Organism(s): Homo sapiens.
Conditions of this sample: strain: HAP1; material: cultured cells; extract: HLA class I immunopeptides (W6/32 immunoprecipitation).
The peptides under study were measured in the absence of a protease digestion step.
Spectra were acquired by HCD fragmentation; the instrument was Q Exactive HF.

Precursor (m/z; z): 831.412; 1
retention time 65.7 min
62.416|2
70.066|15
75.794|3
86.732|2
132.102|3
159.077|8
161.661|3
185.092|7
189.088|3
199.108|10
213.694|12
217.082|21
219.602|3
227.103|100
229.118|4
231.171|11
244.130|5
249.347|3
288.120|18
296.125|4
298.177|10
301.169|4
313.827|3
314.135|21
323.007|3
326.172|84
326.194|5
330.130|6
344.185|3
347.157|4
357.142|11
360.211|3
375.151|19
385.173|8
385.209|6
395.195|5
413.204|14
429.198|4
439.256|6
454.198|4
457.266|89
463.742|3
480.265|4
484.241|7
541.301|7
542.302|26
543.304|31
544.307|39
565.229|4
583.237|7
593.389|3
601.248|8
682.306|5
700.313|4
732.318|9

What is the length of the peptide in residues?
Its length is 8 residues.

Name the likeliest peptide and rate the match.
SEASPEVL
Certainty: very high

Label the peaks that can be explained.
immonium P = 70.066, y1 = 132.102, a2 = 189.088, b2 = 217.082, y2 = 231.171, b3 = 288.120, int(SPE-H2O) = 296.125, int(SPE) = 314.135, int(PEV) = 326.172, a4 = 347.157, b4-H2O = 357.142, y3 = 360.211, b4 = 375.151, int(EASP) = 385.173, int(SPEV) = 413.204, y4-H2O = 439.256, b5-H2O = 454.198, y4 = 457.266, b6-H2O = 583.237, b6 = 601.248, b7-H2O = 682.306, b7 = 700.313